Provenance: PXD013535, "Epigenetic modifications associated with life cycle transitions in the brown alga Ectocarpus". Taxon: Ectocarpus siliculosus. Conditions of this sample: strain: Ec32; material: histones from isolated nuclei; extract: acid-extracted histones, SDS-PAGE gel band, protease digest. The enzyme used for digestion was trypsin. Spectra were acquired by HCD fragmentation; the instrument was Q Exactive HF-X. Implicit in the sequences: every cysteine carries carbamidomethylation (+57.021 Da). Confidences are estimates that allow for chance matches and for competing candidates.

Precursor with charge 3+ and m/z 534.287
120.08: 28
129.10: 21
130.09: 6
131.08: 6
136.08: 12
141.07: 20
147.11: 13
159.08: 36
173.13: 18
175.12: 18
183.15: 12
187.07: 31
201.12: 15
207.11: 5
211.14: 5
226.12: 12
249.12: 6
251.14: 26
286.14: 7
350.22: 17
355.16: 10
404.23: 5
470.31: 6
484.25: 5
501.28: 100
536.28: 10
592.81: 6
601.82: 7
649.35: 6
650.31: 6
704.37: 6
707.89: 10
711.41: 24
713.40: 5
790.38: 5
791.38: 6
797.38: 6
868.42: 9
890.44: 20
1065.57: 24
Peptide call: GEVLHPQEPLPQTR
Match confidence: 0.99
Other contenders: none found
Molecular formula: C70H113N21O22; Calculated mass: 1599.8369 Da; Explained intensity: 65%; Cleavages seen: 7 of 13; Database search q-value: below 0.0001; Protein: 4-(cytidine 5'-diphospho)-2-C-methyl-D-erythritol kinase (CMK, D7G6C7); Position in protein: 237-250; Observed mass: 1599.839 Da; Residues the ladder does not order: G1-E2, P6-E8, P9-L10, P11-T13
Assignments: 501.28 y4, 159.08 a2, 187.07 b2, 251.14 y4++, 1065.57 y9, 711.41 y6, 890.44 b8, 175.12 y1, 350.22 VLH internal, 226.12 PQ internal, 183.15 PL-CO internal, 536.28 b5, 355.16 PQE internal, 707.89 y12++, 286.14 b3, 601.82 y10++, 592.81 y10-H2O++, 649.35 y11-H2O++, 211.14 PL internal, 484.25 y4-NH3